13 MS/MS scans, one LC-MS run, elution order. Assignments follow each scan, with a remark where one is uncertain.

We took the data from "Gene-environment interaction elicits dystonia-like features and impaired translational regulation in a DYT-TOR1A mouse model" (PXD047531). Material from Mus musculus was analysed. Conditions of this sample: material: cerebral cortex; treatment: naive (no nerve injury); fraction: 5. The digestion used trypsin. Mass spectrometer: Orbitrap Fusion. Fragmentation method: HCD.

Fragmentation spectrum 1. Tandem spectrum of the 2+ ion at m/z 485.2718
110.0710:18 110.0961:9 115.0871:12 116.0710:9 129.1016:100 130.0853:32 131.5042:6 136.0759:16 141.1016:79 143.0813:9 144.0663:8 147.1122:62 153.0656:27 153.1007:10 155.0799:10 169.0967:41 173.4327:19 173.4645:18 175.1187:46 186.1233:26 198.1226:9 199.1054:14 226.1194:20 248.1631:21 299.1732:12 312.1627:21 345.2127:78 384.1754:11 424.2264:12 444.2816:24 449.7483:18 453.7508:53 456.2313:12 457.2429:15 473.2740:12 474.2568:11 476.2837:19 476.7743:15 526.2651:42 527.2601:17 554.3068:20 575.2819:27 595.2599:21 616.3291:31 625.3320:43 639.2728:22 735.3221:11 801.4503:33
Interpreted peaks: 147.1122 -> y1 +K; 248.1631 -> y2 +T; 345.2127 -> y3 +P; 444.2816 -> y4 +V; 616.3291 -> y6 +GD; 801.4503 -> y8 +GK; 169.0967 -> b2 +(+26)-AA; 226.1194 -> b3 +G; 526.2651 -> b6 +KGD; 625.3320 -> b7 +V; 129.1016 -> y1-H2O; 130.0853 -> y1-NH3; 141.1016 -> a2; 198.1226 -> a3; 186.1233 -> int. GK
ID: (+26)-AAGKGDVPTK - more likely than not, 80%; or something else - less likely, 20%

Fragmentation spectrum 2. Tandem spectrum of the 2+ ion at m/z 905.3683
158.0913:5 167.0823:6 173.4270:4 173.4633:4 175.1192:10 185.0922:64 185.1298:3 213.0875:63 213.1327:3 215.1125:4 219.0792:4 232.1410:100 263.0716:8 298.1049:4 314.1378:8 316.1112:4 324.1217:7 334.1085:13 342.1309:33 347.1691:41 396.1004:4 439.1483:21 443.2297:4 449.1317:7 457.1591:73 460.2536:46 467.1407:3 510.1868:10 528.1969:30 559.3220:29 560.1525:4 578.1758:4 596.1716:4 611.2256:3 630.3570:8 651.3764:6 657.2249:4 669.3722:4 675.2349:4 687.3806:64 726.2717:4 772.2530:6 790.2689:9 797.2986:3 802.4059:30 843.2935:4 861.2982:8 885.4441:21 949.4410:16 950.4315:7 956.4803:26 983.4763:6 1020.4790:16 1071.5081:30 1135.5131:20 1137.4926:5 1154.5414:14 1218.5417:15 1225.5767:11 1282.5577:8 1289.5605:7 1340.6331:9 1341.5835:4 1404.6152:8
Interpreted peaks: -
ID: no peptide assigned

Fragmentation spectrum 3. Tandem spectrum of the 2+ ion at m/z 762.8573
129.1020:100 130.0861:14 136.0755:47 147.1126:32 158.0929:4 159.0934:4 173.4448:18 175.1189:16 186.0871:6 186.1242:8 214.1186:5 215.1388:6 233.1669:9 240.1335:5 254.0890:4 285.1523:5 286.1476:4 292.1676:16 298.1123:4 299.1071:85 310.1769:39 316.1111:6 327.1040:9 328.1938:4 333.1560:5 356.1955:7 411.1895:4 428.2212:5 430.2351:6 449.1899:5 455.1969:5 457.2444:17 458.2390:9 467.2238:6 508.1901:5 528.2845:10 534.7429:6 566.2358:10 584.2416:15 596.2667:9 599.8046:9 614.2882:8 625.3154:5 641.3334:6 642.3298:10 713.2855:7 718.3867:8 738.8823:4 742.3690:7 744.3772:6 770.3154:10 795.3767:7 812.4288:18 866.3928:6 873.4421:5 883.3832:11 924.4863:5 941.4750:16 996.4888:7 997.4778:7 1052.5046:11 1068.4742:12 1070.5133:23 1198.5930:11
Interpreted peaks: 147.1126 -> y1 +K; 310.1769 -> y2 +Y; 457.2444 -> y3 +F; 528.2845 -> y4 +A; 642.3298 -> y5 +N; 812.4288 -> y7 +GL; 941.4750 -> y8 +E; 1070.5133 -> y9 +E; 1198.5930 -> y10 +K; 599.8046 -> y10(2+); 327.1040 -> b2 +M(diox)Y; 455.1969 -> b3 +K; 584.2416 -> b4 +E; 713.2855 -> b5 +E; 770.3154 -> b6 +G; 883.3832 -> b7 +L; 1068.4742 -> b9 +NA; 534.7429 -> b9(2+); 129.1020 -> y1-H2O; 130.0861 -> y1-NH3; 292.1676 -> y2-H2O; 1052.5046 -> y9-H2O; 566.2358 -> b4-H2O; 299.1071 -> a2; 158.0929 -> int. NA-CO; 186.0871 -> int. NA; 333.1560 -> int. NAF; 356.1955 -> int. GLNA; 136.0755 -> imm Y
ID: M(diox)YKEEGLNAFYK - highly likely, 85%; or something else - less likely, 15%
Calculated monoisotopic mass: 1523.6966 Da
Error: +2.2 ppm
Protein's organism: Mus musculus

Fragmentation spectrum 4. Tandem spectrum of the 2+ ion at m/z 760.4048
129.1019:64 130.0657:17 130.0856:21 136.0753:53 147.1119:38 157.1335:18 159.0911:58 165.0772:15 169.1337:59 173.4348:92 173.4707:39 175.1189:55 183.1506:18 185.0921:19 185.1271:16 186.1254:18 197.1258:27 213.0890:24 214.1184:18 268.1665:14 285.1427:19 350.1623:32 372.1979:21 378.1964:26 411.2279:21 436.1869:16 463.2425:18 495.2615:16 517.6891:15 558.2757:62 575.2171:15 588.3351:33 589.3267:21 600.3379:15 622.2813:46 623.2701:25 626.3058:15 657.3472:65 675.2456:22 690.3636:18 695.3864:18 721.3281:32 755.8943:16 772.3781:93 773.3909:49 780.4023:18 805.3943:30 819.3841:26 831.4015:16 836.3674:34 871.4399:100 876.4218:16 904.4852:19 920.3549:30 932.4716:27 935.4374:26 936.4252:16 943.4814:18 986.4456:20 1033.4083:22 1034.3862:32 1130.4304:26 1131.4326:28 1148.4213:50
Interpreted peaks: -
ID: no reliable match

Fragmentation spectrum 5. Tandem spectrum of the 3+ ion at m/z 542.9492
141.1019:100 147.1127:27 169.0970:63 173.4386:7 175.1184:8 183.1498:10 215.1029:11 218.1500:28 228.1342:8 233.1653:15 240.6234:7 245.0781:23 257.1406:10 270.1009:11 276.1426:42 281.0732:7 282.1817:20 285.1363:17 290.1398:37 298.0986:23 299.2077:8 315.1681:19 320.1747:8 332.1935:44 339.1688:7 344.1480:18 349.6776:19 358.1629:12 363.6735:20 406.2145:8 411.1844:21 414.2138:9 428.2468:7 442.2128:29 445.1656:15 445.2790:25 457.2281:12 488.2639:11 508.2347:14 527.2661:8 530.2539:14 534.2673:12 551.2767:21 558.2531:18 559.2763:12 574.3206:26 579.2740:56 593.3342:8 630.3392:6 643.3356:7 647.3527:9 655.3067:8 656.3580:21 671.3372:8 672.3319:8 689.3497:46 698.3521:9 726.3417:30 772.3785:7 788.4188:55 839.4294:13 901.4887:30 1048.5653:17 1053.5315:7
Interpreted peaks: 147.1127 -> y1 +K; 218.1500 -> y2 +A; 332.1935 -> y3 +N; 445.2790 -> y4 +L; 574.3206 -> y5 +E; 689.3497 -> y6 +D; 788.4188 -> y7 +V; 901.4887 -> y8 +I; 1048.5653 -> y9 +F; 169.0970 -> b2 +(+26)-AA; 282.1817 -> b3 +L; 442.2128 -> b4 +C(cam); 579.2740 -> b5 +H; 290.1398 -> b5(2+); 726.3417 -> b6 +F; 363.6735 -> b6(2+); 839.4294 -> b7 +I; 1053.5315 -> b9 +VD; 527.2661 -> b9(2+); 315.1681 -> y3-NH3; 428.2468 -> y4-NH3; 671.3372 -> y6-H2O; 672.3319 -> y6-NH3; 141.1019 -> a2; 551.2767 -> a5; 215.1029 -> int. VD; 228.1342 -> int. LN; 245.0781 -> int. DE; 257.1406 -> int. HF-CO; 270.1009 -> int. C(cam)H-CO; 285.1363 -> int. HF; 298.0986 -> int. C(cam)H; 344.1480 -> int. VDE; 358.1629 -> int. DEL; 411.1844 -> int. LC(cam)H; 445.1656 -> int. C(cam)HF; 457.2281 -> int. IVDE; 558.2531 -> int. LC(cam)HF
ID: (+26)-AALC(cam)HFIVDELNAK - highly likely, 90%
Calculated monoisotopic mass: 1625.8236 Da
Error: +1.4 ppm
Protein's organism: Mus musculus

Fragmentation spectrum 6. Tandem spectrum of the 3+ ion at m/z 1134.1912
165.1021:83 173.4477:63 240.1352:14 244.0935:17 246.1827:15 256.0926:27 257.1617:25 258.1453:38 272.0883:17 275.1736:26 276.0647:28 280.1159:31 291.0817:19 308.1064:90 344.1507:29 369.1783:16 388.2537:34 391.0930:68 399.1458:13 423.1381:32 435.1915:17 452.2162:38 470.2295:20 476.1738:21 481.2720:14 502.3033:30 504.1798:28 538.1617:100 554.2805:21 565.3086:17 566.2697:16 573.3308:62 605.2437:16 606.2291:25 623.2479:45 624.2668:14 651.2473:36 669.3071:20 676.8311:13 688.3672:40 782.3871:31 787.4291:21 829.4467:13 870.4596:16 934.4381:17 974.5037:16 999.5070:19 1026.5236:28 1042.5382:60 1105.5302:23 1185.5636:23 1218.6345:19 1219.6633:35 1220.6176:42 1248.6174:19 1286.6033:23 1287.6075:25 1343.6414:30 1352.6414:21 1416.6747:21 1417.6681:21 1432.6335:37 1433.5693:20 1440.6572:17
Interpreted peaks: 275.1736 -> y2 +QK; 388.2537 -> y3 +L; 502.3033 -> y4 +N; 573.3308 -> y5 +A; 688.3672 -> y6 +D; 787.4291 -> y7 +V; 1416.6747 -> y13; 308.1064 -> b2 +FC(cam); 423.1381 -> b3 +D; 538.1617 -> b4 +D; 651.2473 -> b5 +I; 1432.6335 -> b11; 257.1617 -> y2-H2O; 258.1453 -> y2-NH3; 1440.6572 -> b27-H2O(2+); 280.1159 -> a2; 623.2479 -> a5; 391.0930 -> int. C(cam)DD; 504.1798 -> int. C(cam)DDI; 1417.6681 -> y13 M+1
ID: FC(cam)DDILDSYFRPGPGGVSPAGQEM(ox)VDANLQK as its M+1 isotope - more likely than not, 65%; or FC(cam)DDILDSYFRPGPGGVSPAGQ(deam)EM(ox)VDANLQK - less likely, 15%; or something else - less likely, 20%

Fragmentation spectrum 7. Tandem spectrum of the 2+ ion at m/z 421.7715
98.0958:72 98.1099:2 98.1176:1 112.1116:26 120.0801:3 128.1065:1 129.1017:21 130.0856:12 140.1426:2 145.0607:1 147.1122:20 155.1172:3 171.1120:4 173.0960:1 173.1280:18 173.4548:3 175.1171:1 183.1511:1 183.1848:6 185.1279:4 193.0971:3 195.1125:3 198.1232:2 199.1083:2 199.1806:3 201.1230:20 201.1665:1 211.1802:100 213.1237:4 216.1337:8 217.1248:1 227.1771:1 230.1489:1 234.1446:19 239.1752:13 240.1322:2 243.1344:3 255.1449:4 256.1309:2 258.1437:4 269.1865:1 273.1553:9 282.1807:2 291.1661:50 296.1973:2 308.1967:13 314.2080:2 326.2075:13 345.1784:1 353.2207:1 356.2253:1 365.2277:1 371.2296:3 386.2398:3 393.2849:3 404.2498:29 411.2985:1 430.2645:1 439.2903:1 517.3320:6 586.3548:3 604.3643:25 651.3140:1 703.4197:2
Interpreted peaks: 147.1122 -> y1 +K; 234.1446 -> y2 +S; 291.1661 -> y3 +G; 404.2498 -> y4 +I; 517.3320 -> y5 +L; 604.3643 -> y6 +S; 239.1752 -> b2 +(+26)-LV; 326.2075 -> b3 +S; 439.2903 -> b4 +L; 129.1017 -> y1-H2O; 130.0856 -> y1-NH3; 216.1337 -> y2-H2O; 273.1553 -> y3-H2O; 386.2398 -> y4-H2O; 586.3548 -> y6-H2O; 308.1967 -> b3-H2O; 112.1116 -> a1; 211.1802 -> a2; 411.2985 -> a4; 145.0607 -> int. GS; 171.1120 -> int. IG; 173.1280 -> int. SL-CO; 199.1806 -> int. LI-CO; 201.1230 -> int. SL; 227.1771 -> int. LI; 240.1322 -> int. IGS-H2O; 258.1437 -> int. IGS; 296.1973 -> int. SLI-H2O; 314.2080 -> int. SLI; 371.2296 -> int. SLIG
ID: (+26)-LVSLIGSK - highly likely, 85%; or something else - less likely, 15%
Calculated monoisotopic mass: 841.5273 Da
Error: +1.4 ppm
Protein's organism: Mus musculus

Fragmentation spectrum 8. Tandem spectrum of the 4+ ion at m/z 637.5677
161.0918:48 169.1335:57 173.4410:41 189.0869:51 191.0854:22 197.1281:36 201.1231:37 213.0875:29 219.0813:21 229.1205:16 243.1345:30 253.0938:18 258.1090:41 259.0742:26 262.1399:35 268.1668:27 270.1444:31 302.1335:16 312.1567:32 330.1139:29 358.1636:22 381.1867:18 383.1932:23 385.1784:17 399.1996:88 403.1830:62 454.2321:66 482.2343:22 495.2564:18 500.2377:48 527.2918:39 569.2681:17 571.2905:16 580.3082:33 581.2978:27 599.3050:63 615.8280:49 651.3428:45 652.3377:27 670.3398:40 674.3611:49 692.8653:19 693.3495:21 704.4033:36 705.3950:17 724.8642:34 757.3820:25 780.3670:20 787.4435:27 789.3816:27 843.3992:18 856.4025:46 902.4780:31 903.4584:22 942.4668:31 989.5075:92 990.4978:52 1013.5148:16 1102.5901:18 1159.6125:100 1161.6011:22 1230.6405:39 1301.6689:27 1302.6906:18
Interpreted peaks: 262.1399 -> y2 +DK; 399.1996 -> y3 +H; 527.2918 -> y4 +K; 674.3611 -> y5 +F; 787.4435 -> y6 +I; 902.4780 -> y7 +D; 989.5075 -> y8 +S; 495.2564 -> y8(2+); 1102.5901 -> y9 +L; 1159.6125 -> y10 +G; 580.3082 -> y10(2+); 1230.6405 -> y11 +A; 615.8280 -> y11(2+); 1301.6689 -> y12 +A; 651.3428 -> y12(2+); 724.8642 -> y13(2+) +M(ox); 789.3816 -> y14(2+) +E; 189.0869 -> b2 +TS; 403.1830 -> b4 +VD; 500.2377 -> b5 +P; 599.3050 -> b6 +V; 670.3398 -> b7 +A; 856.4025 -> b9 +AD; 381.1867 -> y3-H2O; 692.8653 -> y13-CH4SO(2+); 757.3820 -> y14-CH4SO(2+); 270.1444 -> b3-H2O; 581.2978 -> b6-H2O; 652.3377 -> b7-H2O; 161.0918 -> a2; 169.1335 -> int. PV-CO; 191.0854 -> int. M(ox)A-CO; 197.1281 -> int. PV; 201.1231 -> int. LS; 213.0875 -> int. DP; 219.0813 -> int. M(ox)A; 229.1205 -> int. DL; 243.1345 -> int. LE; 253.0938 -> int. HD; 258.1090 -> int. AAD; 268.1668 -> int. PVA; 302.1335 -> int. SVD; 312.1567 -> int. VDP; 358.1636 -> int. DLE; 383.1932 -> int. DPVA; 454.2321 -> int. PVAAD
ID: TSVDPVAADLEM(ox)AAGLSDIFKHDK as its M+1 isotope - almost certain, 99%
Calculated monoisotopic mass: 2545.2370 Da
Protein's organism: Mus musculus

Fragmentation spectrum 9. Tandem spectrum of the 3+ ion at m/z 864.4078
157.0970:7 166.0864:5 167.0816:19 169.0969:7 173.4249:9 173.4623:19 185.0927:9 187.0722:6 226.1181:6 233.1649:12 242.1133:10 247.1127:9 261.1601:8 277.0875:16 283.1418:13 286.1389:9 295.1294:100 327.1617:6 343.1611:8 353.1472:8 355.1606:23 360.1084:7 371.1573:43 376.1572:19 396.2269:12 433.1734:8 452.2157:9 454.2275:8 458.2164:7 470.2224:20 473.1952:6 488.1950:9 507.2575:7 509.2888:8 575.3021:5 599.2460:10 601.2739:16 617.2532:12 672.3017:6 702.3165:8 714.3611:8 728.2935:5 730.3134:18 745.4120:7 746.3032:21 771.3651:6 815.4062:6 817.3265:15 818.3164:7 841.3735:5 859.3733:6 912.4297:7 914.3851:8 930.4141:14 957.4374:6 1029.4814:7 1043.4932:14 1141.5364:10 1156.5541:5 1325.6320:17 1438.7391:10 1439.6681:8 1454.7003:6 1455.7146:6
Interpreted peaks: 295.1294 -> y2 +FE; 185.0927 -> b2 +(ac)-AA; 242.1133 -> b3 +G; 371.1573 -> b4 +E; 470.2224 -> b5 +V; 617.2532 -> b6 +M(ox); 746.3032 -> b7 +E; 914.3851 -> b9 +PA; 1141.5364 -> b11 +NL; 1325.6320 -> b13 +LA; 1454.7003 -> b14 +E; 167.0816 -> b2-H2O; 353.1472 -> b4-H2O; 452.2157 -> b5-H2O; 599.2460 -> b6-H2O; 728.2935 -> b7-H2O; 157.0970 -> a2; 343.1611 -> a4; 169.0969 -> int. PA; 187.0722 -> int. GE; 233.1649 -> int. LF-CO; 247.1127 -> int. VM(ox); 261.1601 -> int. LF; 277.0875 -> int. M(ox)E; 283.1418 -> int. PAN; 286.1389 -> int. GEV; 376.1572 -> int. EVM(ox); 396.2269 -> int. PANL; 433.1734 -> int. GEVM(ox); 1455.7146 -> b14 M+1
ID: (ac)-AAGEVM(ox)EPANLLAEEKDEDLLFE - highly likely, 85%; or something else - less likely, 15%
Calculated monoisotopic mass: 2590.1996 Da
Error: +0.7 ppm
Protein's organism: Mus musculus

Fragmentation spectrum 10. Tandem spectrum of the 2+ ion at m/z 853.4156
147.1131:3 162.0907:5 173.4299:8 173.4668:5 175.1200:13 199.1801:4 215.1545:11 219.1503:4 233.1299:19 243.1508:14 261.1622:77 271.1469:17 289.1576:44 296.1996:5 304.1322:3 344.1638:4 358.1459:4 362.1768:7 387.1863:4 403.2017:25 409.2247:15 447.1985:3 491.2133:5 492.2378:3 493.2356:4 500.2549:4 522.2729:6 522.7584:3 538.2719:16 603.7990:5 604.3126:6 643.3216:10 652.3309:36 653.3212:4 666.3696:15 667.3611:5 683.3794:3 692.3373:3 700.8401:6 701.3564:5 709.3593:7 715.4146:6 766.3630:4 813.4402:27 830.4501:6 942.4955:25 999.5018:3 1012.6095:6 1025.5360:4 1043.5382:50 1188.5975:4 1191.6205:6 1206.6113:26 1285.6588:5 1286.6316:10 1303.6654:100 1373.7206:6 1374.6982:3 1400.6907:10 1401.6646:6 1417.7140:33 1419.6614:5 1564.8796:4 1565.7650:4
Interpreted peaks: 175.1200 -> y1 +R; 409.2247 -> y3 +FS; 538.2719 -> y4 +E; 666.3696 -> y5 +K; 813.4402 -> y6 +F; 942.4955 -> y7 +E; 1043.5382 -> y8 +T; 522.2729 -> y8(2+); 1206.6113 -> y9 +Y; 603.7990 -> y9(2+); 1303.6654 -> y10 +P; 652.3309 -> y10(2+); 1417.7140 -> y11 +N; 709.3593 -> y11(2+); 289.1576 -> b2 +(ac)-VF; 403.2017 -> b3 +N; 500.2549 -> b4 +P; 766.3630 -> b12(2+); 1025.5360 -> y8-H2O; 1188.5975 -> y9-H2O; 1285.6588 -> y10-H2O; 1286.6316 -> y10-NH3; 643.3216 -> y10-H2O(2+); 700.8401 -> y11-NH3(2+); 271.1469 -> b2-H2O; 261.1622 -> a2; 344.1638 -> int. PYT-H2O; 362.1768 -> int. PYT
ID: (ac)-VFNPYTEFKEFSR - highly likely, 85%; or something else - less likely, 15%
Calculated monoisotopic mass: 1704.8148 Da
Error: +1.1 ppm
Protein's organism: Mus musculus

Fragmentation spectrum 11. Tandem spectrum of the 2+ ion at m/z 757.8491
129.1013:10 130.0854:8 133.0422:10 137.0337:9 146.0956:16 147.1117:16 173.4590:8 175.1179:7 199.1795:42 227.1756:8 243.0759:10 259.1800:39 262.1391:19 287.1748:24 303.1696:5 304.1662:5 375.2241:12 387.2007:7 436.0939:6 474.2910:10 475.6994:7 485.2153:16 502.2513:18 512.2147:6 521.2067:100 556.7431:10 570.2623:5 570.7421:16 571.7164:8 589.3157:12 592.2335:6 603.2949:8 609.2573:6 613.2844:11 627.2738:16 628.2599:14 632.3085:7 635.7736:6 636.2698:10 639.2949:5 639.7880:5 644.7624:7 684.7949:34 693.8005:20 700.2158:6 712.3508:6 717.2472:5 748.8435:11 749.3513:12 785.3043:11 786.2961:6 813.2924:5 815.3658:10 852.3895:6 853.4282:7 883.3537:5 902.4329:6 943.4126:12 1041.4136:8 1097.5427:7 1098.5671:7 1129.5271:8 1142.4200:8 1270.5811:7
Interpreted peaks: 147.1117 -> y1 +K; 262.1391 -> y2 +D; 375.2241 -> y3 +L; 474.2910 -> y4 +V; 589.3157 -> y5 +D; 644.7624 -> y10(2+); 227.1756 -> b2 +LI; 387.2007 -> b3 +C(cam); 700.2158 -> b5 +C(cam)D(ca); 813.2924 -> b6 +I; 1041.4136 -> b8 +LD; 129.1013 -> y1-H2O; 130.0854 -> y1-NH3; 199.1795 -> a2; 748.8435 -> precursor-H2O(2+); 133.0422 -> imm C(cam); 749.3513 -> precursor-H2O(2+) M+1
ID: LIC(cam)C(cam)DILDVLDK, carrying a calcium ion in place of two protons (+37.947 Da) at an undetermined site - highly likely, 90%
Protein's organism: Mus musculus

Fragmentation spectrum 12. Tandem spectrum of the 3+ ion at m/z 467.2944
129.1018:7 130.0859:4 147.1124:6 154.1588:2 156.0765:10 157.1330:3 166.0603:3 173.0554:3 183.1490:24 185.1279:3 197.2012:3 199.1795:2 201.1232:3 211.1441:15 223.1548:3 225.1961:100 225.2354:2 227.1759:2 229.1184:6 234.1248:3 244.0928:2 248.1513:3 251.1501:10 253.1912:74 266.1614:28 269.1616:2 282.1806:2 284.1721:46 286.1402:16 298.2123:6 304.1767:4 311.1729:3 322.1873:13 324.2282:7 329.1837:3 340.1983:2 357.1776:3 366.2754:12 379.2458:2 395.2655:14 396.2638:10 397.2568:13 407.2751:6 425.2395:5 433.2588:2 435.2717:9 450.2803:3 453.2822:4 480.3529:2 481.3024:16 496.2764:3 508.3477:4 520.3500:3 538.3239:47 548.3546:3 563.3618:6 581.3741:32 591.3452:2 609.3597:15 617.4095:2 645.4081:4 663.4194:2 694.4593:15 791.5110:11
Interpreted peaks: 147.1124 -> y1 +K; 284.1721 -> y2 +H; 397.2568 -> y3 +I; 581.3741 -> y5 +IA; 694.4593 -> y6 +L; 791.5110 -> y7 +P; 396.2638 -> y7(2+); 253.1912 -> b2 +(+26)-LL; 366.2754 -> b3 +L; 481.3024 -> b4 +D; 538.3239 -> b5 +G; 609.3597 -> b6 +A; 129.1018 -> y1-H2O; 130.0859 -> y1-NH3; 266.1614 -> y2-H2O; 379.2458 -> y3-H2O; 450.2803 -> y4-H2O; 591.3452 -> b6-H2O; 225.1961 -> a2; 157.1330 -> int. IA-CO; 173.0554 -> int. DG; 183.1490 -> int. PL-CO; 185.1279 -> int. IA; 199.1795 -> int. LL-CO; 201.1232 -> int. LD-CO; 211.1441 -> int. PL; 223.1548 -> int. IH-CO; 227.1759 -> int. LL; 229.1184 -> int. LD; 244.0928 -> int. DGA; 251.1501 -> int. IH; 282.1806 -> int. APL; 286.1402 -> int. LDG; 298.2123 -> int. LIA; 322.1873 -> int. AIH; 324.2282 -> int. PLI; 357.1776 -> int. LDGA; 395.2655 -> int. APLI; 435.2717 -> int. IAIH; 508.3477 -> int. PLIAI; 645.4081 -> int. PLIAIH
ID: (+26)-LLLDGAPLIAIHK - highly likely, 90%
Calculated monoisotopic mass: 1398.8599 Da
Error: +1.1 ppm
Protein's organism: Mus musculus

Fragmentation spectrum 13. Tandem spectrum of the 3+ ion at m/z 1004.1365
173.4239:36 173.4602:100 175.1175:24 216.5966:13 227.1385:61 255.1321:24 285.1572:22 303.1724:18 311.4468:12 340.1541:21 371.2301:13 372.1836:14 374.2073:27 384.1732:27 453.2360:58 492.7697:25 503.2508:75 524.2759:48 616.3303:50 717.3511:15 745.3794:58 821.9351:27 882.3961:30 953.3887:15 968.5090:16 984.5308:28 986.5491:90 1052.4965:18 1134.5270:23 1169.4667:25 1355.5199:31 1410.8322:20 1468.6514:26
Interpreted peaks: 175.1175 -> y1 +R; 303.1724 -> y2 +Q; 984.5308 -> y8; 492.7697 -> y8(2+); 821.9351 -> y14(2+); 255.1321 -> b2 +(+26)-DL; 384.1732 -> b3 +E; 745.3794 -> b6 +FTI; 227.1385 -> a2
ID: (+26)-DLEFTIYDDDDVSPFLDGLEERPQR - less likely, 35%; or something else - more likely than not, 65%